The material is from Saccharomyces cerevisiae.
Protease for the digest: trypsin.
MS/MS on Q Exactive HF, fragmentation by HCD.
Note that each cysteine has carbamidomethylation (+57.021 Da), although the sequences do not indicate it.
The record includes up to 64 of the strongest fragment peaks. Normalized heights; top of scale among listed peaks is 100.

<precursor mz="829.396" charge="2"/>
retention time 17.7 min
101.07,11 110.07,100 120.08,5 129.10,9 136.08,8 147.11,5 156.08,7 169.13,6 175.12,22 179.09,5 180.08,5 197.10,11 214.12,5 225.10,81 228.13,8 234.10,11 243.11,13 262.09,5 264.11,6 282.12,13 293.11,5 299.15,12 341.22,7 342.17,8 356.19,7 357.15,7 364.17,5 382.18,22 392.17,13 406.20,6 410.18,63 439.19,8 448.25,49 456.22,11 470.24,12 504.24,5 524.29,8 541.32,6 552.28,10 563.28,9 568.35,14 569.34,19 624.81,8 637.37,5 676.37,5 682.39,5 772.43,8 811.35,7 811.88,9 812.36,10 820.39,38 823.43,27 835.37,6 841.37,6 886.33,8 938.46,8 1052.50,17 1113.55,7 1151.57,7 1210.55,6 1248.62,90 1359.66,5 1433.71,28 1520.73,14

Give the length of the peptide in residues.
15 residues.

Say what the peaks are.
101.07: immonium Q, 110.07: immonium H, 120.08: immonium F, 175.12: y1, 197.10: a2, 214.12: int. VN, 225.10: b2, 264.11: b3-H2O, 282.12: b3, 382.18: a4, 392.17: b4-H2O, 410.18: b4, 448.25: y4, 563.28: y5, 624.81: y11++, 676.37: y6, 820.39: parent-H2O++, 823.43: y7, 835.37: b8, 938.46: y8, 1052.50: y9, 1151.57: y10, 1210.55: b11, 1248.62: y11, 1359.66: y12-NH3, 1433.71: y13, 1520.73: y14

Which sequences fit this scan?
* HSGQPVNDFIDTATR - confident, 99%

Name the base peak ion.
The signal at m/z 110.07 corresponds to immonium H, namely the immonium ion of histidine.

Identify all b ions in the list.
b2, b3, b4, b8 and b11.

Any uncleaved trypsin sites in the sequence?
No.

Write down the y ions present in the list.
y1, y4, y5, y6, y7, y8, y9, y10, y11, y13 and y14.